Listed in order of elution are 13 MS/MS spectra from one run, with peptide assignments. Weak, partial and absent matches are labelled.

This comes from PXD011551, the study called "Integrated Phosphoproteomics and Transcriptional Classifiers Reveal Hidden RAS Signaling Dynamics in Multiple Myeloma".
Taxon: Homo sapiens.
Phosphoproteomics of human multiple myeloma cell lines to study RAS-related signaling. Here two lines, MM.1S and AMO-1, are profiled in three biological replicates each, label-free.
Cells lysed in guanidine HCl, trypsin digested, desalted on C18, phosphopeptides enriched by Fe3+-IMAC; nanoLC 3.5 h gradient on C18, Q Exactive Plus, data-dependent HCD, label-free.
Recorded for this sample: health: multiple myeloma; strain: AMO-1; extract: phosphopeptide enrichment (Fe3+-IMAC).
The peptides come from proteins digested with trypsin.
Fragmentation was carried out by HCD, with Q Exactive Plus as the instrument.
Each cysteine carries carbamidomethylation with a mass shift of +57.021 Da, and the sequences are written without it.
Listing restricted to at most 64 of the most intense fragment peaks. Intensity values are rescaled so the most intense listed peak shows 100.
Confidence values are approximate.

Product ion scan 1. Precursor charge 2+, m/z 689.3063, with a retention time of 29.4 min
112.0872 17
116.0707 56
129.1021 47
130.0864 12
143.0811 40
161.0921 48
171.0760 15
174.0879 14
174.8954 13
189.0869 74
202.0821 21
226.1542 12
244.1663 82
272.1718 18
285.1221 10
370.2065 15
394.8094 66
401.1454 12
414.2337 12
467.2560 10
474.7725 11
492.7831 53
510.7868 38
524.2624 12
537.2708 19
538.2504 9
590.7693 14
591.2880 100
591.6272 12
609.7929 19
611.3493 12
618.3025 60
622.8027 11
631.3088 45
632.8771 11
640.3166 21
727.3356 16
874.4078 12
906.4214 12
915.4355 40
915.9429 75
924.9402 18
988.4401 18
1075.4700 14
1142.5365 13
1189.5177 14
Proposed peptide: STNSNFSKTS[Phospho]PK
Probability: 0.85
Runners-up: STNSNFSKT[Phospho]SPK (0.10)
Explained peaks, taking the likeliest candidate:
| m/z | ion |
|---|---|
| 244.17 | y2 |
| 640.32 | y5 |
| 727.34 | y6 |
| 874.41 | y7 |
| 988.44 | y8 |
| 1075.47 | y9 |
| 538.25 | y9(2+) |
| 1189.52 | y10 |
| 189.09 | b2 |
| 129.10 | y1-H2O |
| 130.09 | y1-NH3 |
| 226.15 | y2-H2O |
| 414.23 | y4-H3PO4 |
| 171.08 | b2-H2O |
| 285.12 | b3-H2O |
| 161.09 | a2 |

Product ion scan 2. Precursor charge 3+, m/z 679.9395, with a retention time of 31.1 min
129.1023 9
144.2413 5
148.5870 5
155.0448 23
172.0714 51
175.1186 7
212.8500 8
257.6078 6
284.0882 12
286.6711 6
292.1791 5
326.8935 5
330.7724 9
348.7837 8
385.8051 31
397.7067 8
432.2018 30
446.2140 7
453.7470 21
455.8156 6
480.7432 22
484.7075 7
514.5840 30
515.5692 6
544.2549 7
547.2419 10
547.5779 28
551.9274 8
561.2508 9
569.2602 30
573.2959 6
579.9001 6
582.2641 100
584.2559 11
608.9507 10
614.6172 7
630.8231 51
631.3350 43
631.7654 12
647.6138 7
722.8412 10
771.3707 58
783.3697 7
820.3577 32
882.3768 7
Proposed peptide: GNEPGSDRS[Phospho]PS[Phospho]PKHPCR
Probability: 0.65
Runners-up: GNEPGS[Phospho]DRSPS[Phospho]PKHPCR (0.25); none of these (0.10)
Explained peaks, taking the likeliest candidate:
| m/z | ion |
|---|---|
| 175.12 | y1 |
| 432.20 | y3 |
| 569.26 | y4 |
| 397.71 | y6(2+) |
| 579.90 | y14(3+) |
| 172.07 | b2 |
| 480.74 | y8-H3PO4(2+) |
| 820.36 | y14-H3PO4(2+) |
| 155.04 | b2-NH3 |
| 284.09 | b3-NH3 |
| 882.38 | b9-H3PO4 |

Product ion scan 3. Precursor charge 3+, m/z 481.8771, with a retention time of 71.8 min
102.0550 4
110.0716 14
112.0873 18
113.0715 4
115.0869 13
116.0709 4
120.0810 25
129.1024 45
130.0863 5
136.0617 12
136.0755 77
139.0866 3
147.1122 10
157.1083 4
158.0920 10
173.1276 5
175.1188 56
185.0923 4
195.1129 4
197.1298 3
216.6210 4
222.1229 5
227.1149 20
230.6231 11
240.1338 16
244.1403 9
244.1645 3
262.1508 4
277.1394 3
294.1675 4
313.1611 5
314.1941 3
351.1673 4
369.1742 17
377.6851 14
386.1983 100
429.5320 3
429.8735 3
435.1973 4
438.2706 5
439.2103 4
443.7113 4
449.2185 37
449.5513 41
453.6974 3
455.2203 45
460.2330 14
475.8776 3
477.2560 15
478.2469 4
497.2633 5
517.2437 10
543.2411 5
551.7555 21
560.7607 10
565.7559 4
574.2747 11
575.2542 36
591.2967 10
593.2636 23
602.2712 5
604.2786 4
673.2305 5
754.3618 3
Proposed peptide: SRS[Phospho]FDYNYRR
Probability: 0.99
Explained peaks:
| m/z | ion |
|---|---|
| 175.12 | y1 |
| 386.20 | y5(2+) |
| 443.71 | y6(2+) |
| 517.24 | y7(2+) |
| 244.14 | b2 |
| 673.23 | b5 |
| 157.11 | y1-H2O |
| 158.09 | y1-NH3 |
| 314.19 | y2-NH3 |
| 477.26 | y3-NH3 |
| 591.30 | y4-NH3 |
| 754.36 | y5-NH3 |
| 377.69 | y5-NH3(2+) |
| 435.20 | y6-NH3(2+) |
| 551.76 | y8-H3PO4(2+) |
| 227.11 | b2-NH3 |
| 313.16 | b3-H3PO4 |
| 460.23 | b4-H3PO4 |
| 575.25 | b5-H3PO4 |
| 449.22 | p-H3PO4(3+) |
| 475.88 | p-H2O(3+) |
| 112.09 | immonium R-NH3 |
| 120.08 | immonium F |
| 136.08 | immonium Y |
| 449.55 | p-H3PO4(3+) 13C |

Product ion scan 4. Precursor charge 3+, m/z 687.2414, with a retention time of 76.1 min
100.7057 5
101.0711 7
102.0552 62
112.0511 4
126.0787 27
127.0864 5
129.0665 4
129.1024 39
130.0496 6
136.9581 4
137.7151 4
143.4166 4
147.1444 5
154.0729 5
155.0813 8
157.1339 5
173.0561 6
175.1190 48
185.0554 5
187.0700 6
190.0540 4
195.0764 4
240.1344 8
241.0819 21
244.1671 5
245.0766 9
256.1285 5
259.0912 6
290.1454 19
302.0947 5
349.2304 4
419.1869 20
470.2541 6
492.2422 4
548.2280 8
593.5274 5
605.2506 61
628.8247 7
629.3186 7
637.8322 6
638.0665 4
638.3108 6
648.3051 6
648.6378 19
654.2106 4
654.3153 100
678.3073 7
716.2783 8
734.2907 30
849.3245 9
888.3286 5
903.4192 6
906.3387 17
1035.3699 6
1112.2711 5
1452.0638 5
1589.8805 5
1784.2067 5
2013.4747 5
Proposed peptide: GPTSS[Phospho]PCEEEGDEGEEDR
Probability: 0.75
Runners-up: GPTS[Phospho]SPCEEEGDEGEEDR (0.20)
Explained peaks, taking the likeliest candidate:
| m/z | ion |
|---|---|
| 175.12 | y1 |
| 290.15 | y2 |
| 419.19 | y3 |
| 548.23 | y4 |
| 605.25 | y5 |
| 734.29 | y6 |
| 849.32 | y7 |
| 906.34 | y8 |
| 1035.37 | y9 |
| 155.08 | b2 |
| 256.13 | b3 |
| 716.28 | y6-H2O |
| 888.33 | y8-H2O |
| 127.09 | a2 |
| 302.09 | int(EGD) |
| 102.06 | immonium E |

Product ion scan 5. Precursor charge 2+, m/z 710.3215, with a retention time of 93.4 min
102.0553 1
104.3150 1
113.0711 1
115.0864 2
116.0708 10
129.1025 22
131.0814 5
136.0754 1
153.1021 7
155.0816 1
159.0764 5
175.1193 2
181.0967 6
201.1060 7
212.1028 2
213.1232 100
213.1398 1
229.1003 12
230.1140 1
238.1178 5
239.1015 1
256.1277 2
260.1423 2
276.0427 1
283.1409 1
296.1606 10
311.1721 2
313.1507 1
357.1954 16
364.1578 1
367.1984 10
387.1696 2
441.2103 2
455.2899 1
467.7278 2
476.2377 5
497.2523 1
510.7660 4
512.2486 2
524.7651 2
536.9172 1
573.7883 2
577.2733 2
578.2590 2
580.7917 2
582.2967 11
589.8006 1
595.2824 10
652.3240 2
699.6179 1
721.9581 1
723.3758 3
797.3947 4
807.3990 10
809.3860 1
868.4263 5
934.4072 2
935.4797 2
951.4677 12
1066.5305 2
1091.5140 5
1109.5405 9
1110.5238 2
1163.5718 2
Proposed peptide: GTPMKPNTQAT[Phospho]PP
Probability: 0.95
Explained peaks:
| m/z | ion |
|---|---|
| 116.07 | y1 |
| 213.12 | y2 |
| 159.08 | b2 |
| 256.13 | b3 |
| 387.17 | b4 |
| 296.16 | y3-H3PO4 |
| 367.20 | y4-H3PO4 |
| 807.40 | y8-H3PO4 |
| 1066.53 | y10-H3PO4 |
| 582.30 | y11-H3PO4(2+) |
| 238.12 | b3-H2O |
| 497.25 | b5-H2O |
| 1109.54 | b11-H3PO4 |
| 131.08 | a2 |
| 201.11 | int(PM-CO) |
| 212.10 | int(PN) |
| 229.10 | int(PM) |
| 230.11 | int(TQ) |
| 260.14 | int(MK) |
| 313.15 | int(PNT) |
| 357.20 | int(PMK) |
| 441.21 | int(PNTQ) |
| 512.25 | int(PNTQA) |

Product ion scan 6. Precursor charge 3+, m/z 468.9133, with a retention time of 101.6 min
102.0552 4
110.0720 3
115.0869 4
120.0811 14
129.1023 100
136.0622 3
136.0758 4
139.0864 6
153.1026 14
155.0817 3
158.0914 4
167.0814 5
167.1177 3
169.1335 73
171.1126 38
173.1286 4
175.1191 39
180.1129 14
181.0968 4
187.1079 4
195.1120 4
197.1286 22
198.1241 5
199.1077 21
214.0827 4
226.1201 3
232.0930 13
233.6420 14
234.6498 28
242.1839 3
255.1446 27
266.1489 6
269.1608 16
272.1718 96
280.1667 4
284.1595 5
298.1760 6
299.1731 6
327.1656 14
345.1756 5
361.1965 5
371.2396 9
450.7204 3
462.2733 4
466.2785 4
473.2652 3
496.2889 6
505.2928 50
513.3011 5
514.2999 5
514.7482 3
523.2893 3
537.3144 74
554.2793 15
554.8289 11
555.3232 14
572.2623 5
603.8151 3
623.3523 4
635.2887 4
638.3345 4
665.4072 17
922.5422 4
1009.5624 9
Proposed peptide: TPVSGSLKS[Phospho]PVPR
Probability: 0.99
Explained peaks:
| m/z | ion |
|---|---|
| 175.12 | y1 |
| 272.17 | y2 |
| 371.24 | y3 |
| 234.65 | y4(2+) |
| 635.29 | y5 |
| 554.28 | y10(2+) |
| 603.82 | y11(2+) |
| 199.11 | b2 |
| 298.18 | b3 |
| 158.09 | y1-NH3 |
| 255.14 | y2-NH3 |
| 537.31 | y5-H3PO4 |
| 269.16 | y5-H3PO4(2+) |
| 665.41 | y6-H3PO4 |
| 922.54 | y9-H3PO4 |
| 505.29 | y10-H3PO4(2+) |
| 554.83 | y11-H3PO4(2+) |
| 181.10 | b2-H2O |
| 280.17 | b3-H2O |
| 171.11 | a2 |
| 169.13 | int(PV-CO) |
| 187.11 | int(VS) |
| 197.13 | int(PV) |
| 214.08 | int(SGS-H2O) |
| 232.09 | int(SGS) |
| 242.18 | int(LK) |
| 266.15 | int(PVS-H2O) |
| 284.16 | int(PVS) |
| 345.18 | int(SGSL) |

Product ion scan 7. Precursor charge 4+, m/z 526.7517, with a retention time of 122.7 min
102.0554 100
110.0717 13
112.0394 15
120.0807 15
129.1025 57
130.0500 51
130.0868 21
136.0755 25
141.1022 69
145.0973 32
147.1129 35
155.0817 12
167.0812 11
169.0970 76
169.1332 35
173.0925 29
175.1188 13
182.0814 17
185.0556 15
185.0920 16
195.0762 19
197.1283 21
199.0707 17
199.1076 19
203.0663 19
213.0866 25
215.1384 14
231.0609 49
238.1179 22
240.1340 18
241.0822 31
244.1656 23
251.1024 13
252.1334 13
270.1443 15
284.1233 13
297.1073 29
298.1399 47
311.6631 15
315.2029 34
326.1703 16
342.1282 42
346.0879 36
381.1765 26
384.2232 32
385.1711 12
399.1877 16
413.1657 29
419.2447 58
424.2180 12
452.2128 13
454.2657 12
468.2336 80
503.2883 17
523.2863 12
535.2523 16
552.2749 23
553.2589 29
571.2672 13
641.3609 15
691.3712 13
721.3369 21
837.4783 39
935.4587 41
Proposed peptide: [Acetyl]-SETAPAETATPAPVEKS[Phospho]PAK
Probability: 0.90
Explained peaks:
| m/z | ion |
|---|---|
| 147.11 | y1 |
| 315.20 | y3 |
| 935.46 | y8 |
| 468.23 | y8(2+) |
| 552.27 | y10(2+) |
| 130.05 | b1 |
| 129.10 | y1-H2O |
| 130.09 | y1-NH3 |
| 384.22 | y4-H3PO4 |
| 641.36 | y6-H3PO4 |
| 837.48 | y8-H3PO4 |
| 419.24 | y8-H3PO4(2+) |
| 503.29 | y10-H3PO4(2+) |
| 241.08 | b2-H2O |
| 342.13 | b3-H2O |
| 413.17 | b4-H2O |
| 102.06 | a1 |
| 240.13 | int(APA) |
| 252.13 | int(TAP-H2O) |
| 270.14 | int(TAP) |
| 298.14 | int(PAE) |
| 326.17 | int(PVE) |
| 399.19 | int(ETAP) |
| 454.27 | int(PVEK) |

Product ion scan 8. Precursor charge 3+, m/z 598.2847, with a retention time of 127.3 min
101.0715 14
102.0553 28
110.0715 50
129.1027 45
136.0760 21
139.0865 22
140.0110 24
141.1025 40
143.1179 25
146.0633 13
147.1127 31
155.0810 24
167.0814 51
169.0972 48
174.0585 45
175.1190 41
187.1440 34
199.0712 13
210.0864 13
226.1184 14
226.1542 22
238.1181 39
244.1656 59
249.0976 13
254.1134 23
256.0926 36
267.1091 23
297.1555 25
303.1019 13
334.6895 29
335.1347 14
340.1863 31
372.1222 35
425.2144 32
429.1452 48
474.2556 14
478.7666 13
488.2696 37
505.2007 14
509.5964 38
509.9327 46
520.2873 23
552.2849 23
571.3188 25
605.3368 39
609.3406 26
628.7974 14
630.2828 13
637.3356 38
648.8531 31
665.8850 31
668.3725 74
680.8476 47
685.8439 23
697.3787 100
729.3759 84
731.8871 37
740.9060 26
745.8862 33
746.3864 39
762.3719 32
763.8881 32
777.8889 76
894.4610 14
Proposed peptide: APS[Phospho]PSGLM[Oxidation]SPSRLPGSR
Probability: 0.90
Explained peaks:
| m/z | ion |
|---|---|
| 175.12 | y1 |
| 478.77 | y9(2+) |
| 552.28 | y10(2+) |
| 637.34 | y12(2+) |
| 680.85 | y13(2+) |
| 729.38 | y14(2+) |
| 169.10 | b2 |
| 520.29 | y10-CH4SO(2+) |
| 605.34 | y12-CH4SO(2+) |
| 648.85 | y13-CH4SO(2+) |
| 697.38 | y14-CH4SO(2+) |
| 763.89 | y15-H3PO4(2+) |
| 238.12 | b3-H3PO4 |
| 141.10 | a2 |

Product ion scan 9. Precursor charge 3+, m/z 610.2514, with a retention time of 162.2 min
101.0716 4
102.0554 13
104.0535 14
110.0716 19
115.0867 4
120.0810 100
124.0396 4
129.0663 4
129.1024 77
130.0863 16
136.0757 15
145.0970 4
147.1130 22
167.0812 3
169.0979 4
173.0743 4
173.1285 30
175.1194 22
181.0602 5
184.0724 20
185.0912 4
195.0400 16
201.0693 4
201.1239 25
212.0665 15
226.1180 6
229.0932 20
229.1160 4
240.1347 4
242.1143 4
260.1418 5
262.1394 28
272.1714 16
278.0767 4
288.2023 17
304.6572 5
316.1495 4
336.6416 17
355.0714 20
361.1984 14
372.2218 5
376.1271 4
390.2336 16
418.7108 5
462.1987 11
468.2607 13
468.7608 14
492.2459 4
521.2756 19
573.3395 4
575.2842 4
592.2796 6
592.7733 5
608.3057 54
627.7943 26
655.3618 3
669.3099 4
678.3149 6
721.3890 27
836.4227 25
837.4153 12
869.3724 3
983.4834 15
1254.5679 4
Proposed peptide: NNM[Oxidation]TAS[Phospho]MFDLSMKDK
Probability: 0.99
Explained peaks:
| m/z | ion |
|---|---|
| 147.11 | y1 |
| 262.14 | y2 |
| 390.23 | y3 |
| 521.28 | y4 |
| 608.31 | y5 |
| 304.66 | y5(2+) |
| 721.39 | y6 |
| 361.20 | y6(2+) |
| 836.42 | y7 |
| 418.71 | y7(2+) |
| 983.48 | y8 |
| 492.25 | y8(2+) |
| 229.09 | b2 |
| 376.13 | b3 |
| 129.10 | y1-H2O |
| 130.09 | y1-NH3 |
| 372.22 | y3-H2O |
| 592.28 | y10-H3PO4(2+) |
| 627.79 | y11-H3PO4(2+) |
| 678.31 | y12-H3PO4(2+) |
| 212.07 | b2-NH3 |
| 173.13 | int(LS-CO) |
| 201.12 | int(LS) |
| 229.12 | int(DL) |
| 260.14 | int(MK) |
| 316.15 | int(DLS) |
| 462.20 | int(SMKD) |
| 104.05 | immonium M |
| 120.08 | immonium F |

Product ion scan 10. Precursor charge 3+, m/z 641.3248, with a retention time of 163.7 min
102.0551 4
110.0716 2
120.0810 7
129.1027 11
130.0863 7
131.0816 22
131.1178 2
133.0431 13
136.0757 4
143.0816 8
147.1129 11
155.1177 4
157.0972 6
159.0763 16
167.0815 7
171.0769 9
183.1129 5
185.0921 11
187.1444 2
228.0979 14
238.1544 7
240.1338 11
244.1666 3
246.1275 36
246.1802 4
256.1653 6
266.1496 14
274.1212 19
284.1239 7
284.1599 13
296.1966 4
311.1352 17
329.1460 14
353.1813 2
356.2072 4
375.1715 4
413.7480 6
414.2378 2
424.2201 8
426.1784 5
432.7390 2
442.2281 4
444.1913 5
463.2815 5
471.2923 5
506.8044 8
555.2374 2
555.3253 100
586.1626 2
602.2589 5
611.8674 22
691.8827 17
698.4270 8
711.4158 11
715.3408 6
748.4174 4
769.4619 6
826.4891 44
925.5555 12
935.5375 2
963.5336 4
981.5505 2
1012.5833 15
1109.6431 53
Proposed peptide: SAS[Phospho]TLCLPSVGAARPQVK
Probability: 0.80
Runners-up: SAST[Phospho]LCLPSVGAARPQVK (0.15)
Explained peaks, taking the likeliest candidate:
| m/z | ion |
|---|---|
| 147.11 | y1 |
| 246.18 | y2 |
| 471.29 | y4 |
| 698.43 | y6 |
| 769.46 | y7 |
| 826.49 | y8 |
| 413.75 | y8(2+) |
| 925.56 | y9 |
| 463.28 | y9(2+) |
| 1012.58 | y10 |
| 1109.64 | y11 |
| 555.33 | y11(2+) |
| 611.87 | y12(2+) |
| 691.88 | y13(2+) |
| 748.42 | y14(2+) |
| 159.08 | b2 |
| 129.10 | y1-H2O |
| 130.09 | y1-NH3 |
| 228.10 | b3-H3PO4 |
| 329.15 | b4-H3PO4 |
| 442.23 | b5-H3PO4 |
| 602.26 | b6-H3PO4 |
| 715.34 | b7-H3PO4 |
| 131.08 | a2 |
| 143.08 | int(AA) |
| 157.10 | int(VG) |
| 167.08 | int(PS-H2O) |
| 185.09 | int(PS) |
| 246.13 | int(LC-CO) |
| 266.15 | int(PSV-H2O) |
| 274.12 | int(LC) |
| 284.16 | int(PSV) |
| 375.17 | int(TLC) |
| 133.04 | immonium C(cam) |

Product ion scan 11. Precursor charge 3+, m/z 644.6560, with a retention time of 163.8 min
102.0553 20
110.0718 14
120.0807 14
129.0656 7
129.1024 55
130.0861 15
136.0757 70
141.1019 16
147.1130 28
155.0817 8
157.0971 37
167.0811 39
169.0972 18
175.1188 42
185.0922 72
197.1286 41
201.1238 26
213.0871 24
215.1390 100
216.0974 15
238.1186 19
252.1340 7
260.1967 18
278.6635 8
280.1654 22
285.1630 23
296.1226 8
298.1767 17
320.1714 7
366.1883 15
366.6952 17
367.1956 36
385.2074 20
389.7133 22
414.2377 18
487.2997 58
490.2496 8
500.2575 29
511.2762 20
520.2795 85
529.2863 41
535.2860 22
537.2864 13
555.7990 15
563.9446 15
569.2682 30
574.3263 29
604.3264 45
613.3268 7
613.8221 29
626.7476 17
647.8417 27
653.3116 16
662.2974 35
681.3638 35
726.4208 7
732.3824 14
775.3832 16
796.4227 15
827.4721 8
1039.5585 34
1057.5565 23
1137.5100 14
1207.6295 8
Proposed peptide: ELPSLSPAPDTGLS[Phospho]PSKR
Probability: 0.85
Runners-up: ELPSLSPAPDT[Phospho]GLSPSKR (0.10)
Explained peaks, taking the likeliest candidate:
| m/z | ion |
|---|---|
| 175.12 | y1 |
| 487.30 | y4 |
| 569.27 | y10(2+) |
| 653.31 | y12(2+) |
| 563.94 | y16(3+) |
| 278.66 | y5-H3PO4(2+) |
| 726.42 | y7-H3PO4 |
| 827.47 | y8-H3PO4 |
| 414.24 | y8-H3PO4(2+) |
| 1039.56 | y10-H3PO4 |
| 520.28 | y10-H3PO4(2+) |
| 555.80 | y11-H3PO4(2+) |
| 1207.63 | y12-H3PO4 |
| 604.33 | y12-H3PO4(2+) |
| 647.84 | y13-H3PO4(2+) |
| 796.42 | y16-H3PO4(2+) |
| 102.06 | a1 |
| 215.14 | a2 |
| 280.17 | int(LPS-H2O) |
| 298.18 | int(LPS) |
| 385.21 | int(PSLS) |

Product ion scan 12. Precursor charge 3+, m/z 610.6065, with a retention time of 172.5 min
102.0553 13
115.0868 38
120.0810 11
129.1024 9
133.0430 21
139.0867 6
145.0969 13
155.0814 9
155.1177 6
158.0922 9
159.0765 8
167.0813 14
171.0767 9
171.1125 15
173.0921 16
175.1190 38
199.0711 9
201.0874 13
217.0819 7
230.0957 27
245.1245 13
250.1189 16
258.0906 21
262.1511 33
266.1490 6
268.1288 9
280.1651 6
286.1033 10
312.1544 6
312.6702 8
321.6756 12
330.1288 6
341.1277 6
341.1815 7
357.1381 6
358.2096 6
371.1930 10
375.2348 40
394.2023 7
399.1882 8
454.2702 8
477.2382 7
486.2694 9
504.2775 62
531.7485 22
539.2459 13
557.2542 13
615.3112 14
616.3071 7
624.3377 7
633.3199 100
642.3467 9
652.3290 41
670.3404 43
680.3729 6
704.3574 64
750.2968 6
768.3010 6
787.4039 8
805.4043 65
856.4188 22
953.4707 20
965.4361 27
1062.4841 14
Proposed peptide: LGTSES[Phospho]LPCTAEELSR
Probability: 0.40
Runners-up: LGTS[Phospho]ESLPCTAEELSR (0.40); LGT[Phospho]SESLPCTAEELSR (0.20)
Explained peaks, taking the likeliest candidate:
| m/z | ion |
|---|---|
| 175.12 | y1 |
| 262.15 | y2 |
| 375.23 | y3 |
| 504.28 | y4 |
| 633.32 | y5 |
| 704.36 | y6 |
| 805.40 | y7 |
| 965.44 | y8 |
| 1062.48 | y9 |
| 531.75 | y9(2+) |
| 171.11 | b2 |
| 158.09 | y1-NH3 |
| 245.12 | y2-NH3 |
| 358.21 | y3-NH3 |
| 486.27 | y4-H2O |
| 615.31 | y5-H2O |
| 394.20 | y7-H2O(2+) |
| 341.18 | b4-H2O |
| 557.25 | b6-H3PO4 |
| 670.34 | b7-H3PO4 |
| 145.10 | int(TA-CO) |
| 155.08 | int(TA-H2O) |
| 159.08 | int(GT) |
| 173.09 | int(TA) |
| 199.07 | int(SE-H2O) |
| 201.09 | int(AE) |
| 217.08 | int(SE) |
| 230.10 | int(PC-CO) |
| 258.09 | int(PC) |
| 330.13 | int(AEE) |
| 102.06 | immonium E |
| 133.04 | immonium C(cam) |

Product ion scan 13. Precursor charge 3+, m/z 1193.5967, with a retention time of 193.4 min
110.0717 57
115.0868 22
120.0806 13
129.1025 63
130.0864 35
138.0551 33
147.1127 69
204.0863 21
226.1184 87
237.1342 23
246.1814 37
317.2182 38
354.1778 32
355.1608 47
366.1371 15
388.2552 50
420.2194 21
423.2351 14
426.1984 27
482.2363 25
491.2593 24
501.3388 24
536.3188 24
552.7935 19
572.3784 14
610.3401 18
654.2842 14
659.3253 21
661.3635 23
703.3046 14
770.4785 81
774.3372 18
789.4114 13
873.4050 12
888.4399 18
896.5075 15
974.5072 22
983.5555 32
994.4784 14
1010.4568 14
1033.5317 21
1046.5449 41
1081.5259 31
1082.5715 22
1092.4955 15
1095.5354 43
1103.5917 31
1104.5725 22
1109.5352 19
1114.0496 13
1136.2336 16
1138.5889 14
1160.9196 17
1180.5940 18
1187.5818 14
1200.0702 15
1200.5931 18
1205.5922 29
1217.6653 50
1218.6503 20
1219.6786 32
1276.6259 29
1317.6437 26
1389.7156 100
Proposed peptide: GDPQQQSITHIAIPQEAYNAVHVSGS[Phospho]PTALAAVK
Probability: 0.85
Runners-up: none of these (0.15)
Explained peaks:
| m/z | ion |
|---|---|
| 147.11 | y1 |
| 246.18 | y2 |
| 317.22 | y3 |
| 388.26 | y4 |
| 501.34 | y5 |
| 572.38 | y6 |
| 770.48 | y8 |
| 1081.53 | y11 |
| 1180.59 | y12 |
| 1317.64 | y13 |
| 659.33 | y13(2+) |
| 1095.54 | y21(2+) |
| 1187.58 | y23(2+) |
| 654.28 | b6 |
| 1092.50 | b10 |
| 1205.59 | b11 |
| 1276.63 | b12 |
| 1389.72 | b13 |
| 129.10 | y1-H2O |
| 130.09 | y1-NH3 |
| 896.51 | y10-H3PO4 |
| 983.56 | y11-H3PO4 |
| 1219.68 | y13-H3PO4 |
| 610.34 | y13-H3PO4(2+) |
| 1046.54 | y21-H3PO4(2+) |
| 1138.59 | y23-H3PO4(2+) |
| 1160.92 | p-H3PO4(3+) |
| 226.12 | int(PQ) |
| 237.13 | int(VH) |
| 354.18 | int(PQQ) |
| 355.16 | int(PQE) |
| 423.24 | int(THIA) |
| 426.20 | int(PQEA) |
| 482.24 | int(PQQQ) |
| 703.30 | int(PQEAYN) |
| 110.07 | immonium H |